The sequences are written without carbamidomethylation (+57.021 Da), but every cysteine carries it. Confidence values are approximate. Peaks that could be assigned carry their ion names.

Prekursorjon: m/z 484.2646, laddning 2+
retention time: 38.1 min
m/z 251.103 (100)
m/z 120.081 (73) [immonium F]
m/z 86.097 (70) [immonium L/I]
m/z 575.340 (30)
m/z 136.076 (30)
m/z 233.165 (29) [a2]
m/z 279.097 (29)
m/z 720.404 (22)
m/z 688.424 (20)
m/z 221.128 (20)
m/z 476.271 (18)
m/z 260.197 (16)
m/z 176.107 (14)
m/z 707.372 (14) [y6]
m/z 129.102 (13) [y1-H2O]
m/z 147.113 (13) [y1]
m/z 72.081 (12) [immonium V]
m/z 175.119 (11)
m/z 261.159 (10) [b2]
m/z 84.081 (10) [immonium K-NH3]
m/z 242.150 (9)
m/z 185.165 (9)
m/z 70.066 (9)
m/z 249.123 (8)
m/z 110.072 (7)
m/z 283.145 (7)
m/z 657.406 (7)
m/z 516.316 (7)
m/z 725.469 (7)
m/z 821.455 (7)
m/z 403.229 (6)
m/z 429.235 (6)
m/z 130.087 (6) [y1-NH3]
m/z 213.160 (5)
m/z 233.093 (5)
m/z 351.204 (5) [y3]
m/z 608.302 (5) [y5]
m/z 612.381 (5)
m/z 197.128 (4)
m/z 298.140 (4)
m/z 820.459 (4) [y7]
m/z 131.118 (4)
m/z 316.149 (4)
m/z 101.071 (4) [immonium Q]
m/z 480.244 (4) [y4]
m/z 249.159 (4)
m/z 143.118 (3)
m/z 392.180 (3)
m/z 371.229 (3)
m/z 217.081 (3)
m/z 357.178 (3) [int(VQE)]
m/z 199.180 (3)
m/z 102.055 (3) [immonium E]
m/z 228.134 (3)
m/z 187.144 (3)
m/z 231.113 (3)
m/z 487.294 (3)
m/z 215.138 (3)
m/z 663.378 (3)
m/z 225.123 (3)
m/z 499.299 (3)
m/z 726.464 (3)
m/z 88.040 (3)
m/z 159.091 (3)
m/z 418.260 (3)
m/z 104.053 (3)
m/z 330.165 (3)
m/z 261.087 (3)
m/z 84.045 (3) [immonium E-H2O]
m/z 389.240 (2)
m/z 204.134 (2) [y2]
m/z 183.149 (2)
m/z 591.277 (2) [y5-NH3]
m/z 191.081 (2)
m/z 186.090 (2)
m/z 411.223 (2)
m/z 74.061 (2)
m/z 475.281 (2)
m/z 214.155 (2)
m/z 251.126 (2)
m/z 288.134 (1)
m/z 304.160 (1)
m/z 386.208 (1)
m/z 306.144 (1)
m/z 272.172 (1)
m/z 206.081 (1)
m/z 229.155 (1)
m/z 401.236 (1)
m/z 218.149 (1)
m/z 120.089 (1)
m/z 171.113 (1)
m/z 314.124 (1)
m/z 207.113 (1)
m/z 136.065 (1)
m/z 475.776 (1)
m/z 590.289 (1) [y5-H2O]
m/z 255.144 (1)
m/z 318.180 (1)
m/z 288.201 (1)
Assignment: FLVQEFGK (prob. 0.99)
Formula: C47H70N10O12
Calculated mass: 966.5175 Da
Matched intensity: 35%
Bonds covered: 7 of 7
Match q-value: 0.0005
Species: Psylliodes chrysocephalus
Precursor neutral mass: 966.515 Da
Order not shown by the fragments: none

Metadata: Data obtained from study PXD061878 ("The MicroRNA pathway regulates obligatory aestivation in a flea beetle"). Organism of origin: Psylliodes chrysocephalus. Experimental condition: material: whole body, adult females (pool of 4). Cleaved with trypsin. Spectra were acquired by HCD fragmentation; the instrument was Q Exactive.